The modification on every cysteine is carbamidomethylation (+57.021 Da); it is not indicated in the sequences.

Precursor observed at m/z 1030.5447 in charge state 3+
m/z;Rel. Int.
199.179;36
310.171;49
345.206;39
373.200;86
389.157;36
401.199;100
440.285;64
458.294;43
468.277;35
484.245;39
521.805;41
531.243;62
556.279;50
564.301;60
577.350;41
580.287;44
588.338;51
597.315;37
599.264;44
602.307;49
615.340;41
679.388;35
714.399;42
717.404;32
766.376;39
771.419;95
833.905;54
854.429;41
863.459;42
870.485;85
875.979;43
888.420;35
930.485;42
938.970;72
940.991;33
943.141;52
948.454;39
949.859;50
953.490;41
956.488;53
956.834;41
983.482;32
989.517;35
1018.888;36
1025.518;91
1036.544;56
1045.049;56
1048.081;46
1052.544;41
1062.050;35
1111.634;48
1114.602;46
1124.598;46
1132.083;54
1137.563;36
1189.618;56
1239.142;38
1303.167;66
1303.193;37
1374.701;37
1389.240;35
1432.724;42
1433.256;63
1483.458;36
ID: LLSTAEVESALVEHEAVAEAAVVGHPHPVK
Confidence: high, 90%
PTMs: none | Molecular formula: C137H221N37O44 | Mass error: -2.3 ppm | Backbone bonds with an ion: 11 of 29 | Source protein: Acetyl-coenzyme A synthetase, cytoplasmic (ACSS2, Q9NR19) | Residues: 578-607 | Taxon: Homo sapiens | Order taken from the database: L1-E6, E8-S9, E13-E19, A21-V22, G24-H25, P26-K30
What each peak is:
199.179: a(2)
401.199: internal TAEV
468.277: b(5)-H2O
577.350: y(5)
597.315: b(6)-H2O
615.340: b(6)
714.399: b(7)
771.419: y(7)
870.485: y(8)
930.485: b(9)
938.970: y(18)^2+
1025.518: b(20)^2+
1036.544: y(20)-NH3^2+
1045.049: y(20)^2+
1111.634: y(11)
1114.602: b(11)

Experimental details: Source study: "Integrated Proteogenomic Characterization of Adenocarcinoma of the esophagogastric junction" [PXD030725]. The sample was taken from Homo sapiens. enzyme=trypsin. The instrument in this experiment was autoflex.